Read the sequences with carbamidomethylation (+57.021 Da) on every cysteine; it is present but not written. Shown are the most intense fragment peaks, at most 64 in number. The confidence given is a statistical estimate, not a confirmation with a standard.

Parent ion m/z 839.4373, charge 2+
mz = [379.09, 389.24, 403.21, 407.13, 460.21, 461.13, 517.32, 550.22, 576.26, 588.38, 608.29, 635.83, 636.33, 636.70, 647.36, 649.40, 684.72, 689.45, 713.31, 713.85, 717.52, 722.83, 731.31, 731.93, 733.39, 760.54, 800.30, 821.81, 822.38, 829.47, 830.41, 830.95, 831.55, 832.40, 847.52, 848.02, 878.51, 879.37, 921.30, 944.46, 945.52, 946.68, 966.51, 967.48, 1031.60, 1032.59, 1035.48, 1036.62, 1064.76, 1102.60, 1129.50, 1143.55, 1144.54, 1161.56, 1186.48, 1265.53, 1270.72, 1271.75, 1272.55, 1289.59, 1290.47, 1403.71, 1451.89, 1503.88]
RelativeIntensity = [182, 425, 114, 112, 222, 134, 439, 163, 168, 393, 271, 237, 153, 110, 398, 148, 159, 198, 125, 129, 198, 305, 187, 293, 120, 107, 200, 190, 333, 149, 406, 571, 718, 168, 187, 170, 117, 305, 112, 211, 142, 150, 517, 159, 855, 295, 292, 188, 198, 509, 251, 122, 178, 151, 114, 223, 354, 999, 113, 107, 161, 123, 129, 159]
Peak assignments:
  389.24 y3
  517.32 y4
  576.26 b5
  588.38 y5
  647.36 b6
  717.52 y6 or y13-H2O^2
  829.47 b8-H2O
  830.41 parent-H2O^2
  831.55 y7
  832.40 y7 iso1
  847.52 b8
  944.46 y8 or b9-NH3
  1031.60 y9
  1032.59 y9 iso1
  1102.60 y10
  1143.55 b11-H2O
  1144.54 b11-NH3
  1161.56 b11
  1265.53 y11
  1289.59 b12
  1503.88 b14
Peptide: ILADYASLNEAQLTR - almost certain, 99%
Chemical formula: C73H120N20O25 | Theoretical neutral mass: 1676.8733 Da | Explained intensity: 41% | Protein match: SecA DEAD-like N-terminal domain-containing protein (AB1Y20_019155, A0AB34JQW5) | Species: Prymnesium parvum | Residues the ladder does not order: I1-D4, S7-L8, N9-E10, L13-T14

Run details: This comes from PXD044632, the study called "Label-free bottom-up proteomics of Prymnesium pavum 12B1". The sample comes from Prymnesium parvum. Protein cleavage by trypsin. For these measurements the instrument was Orbitrap Fusion and fragmentation was done by CID. Fragment masses are of low resolution, good to about 0.5 m/z.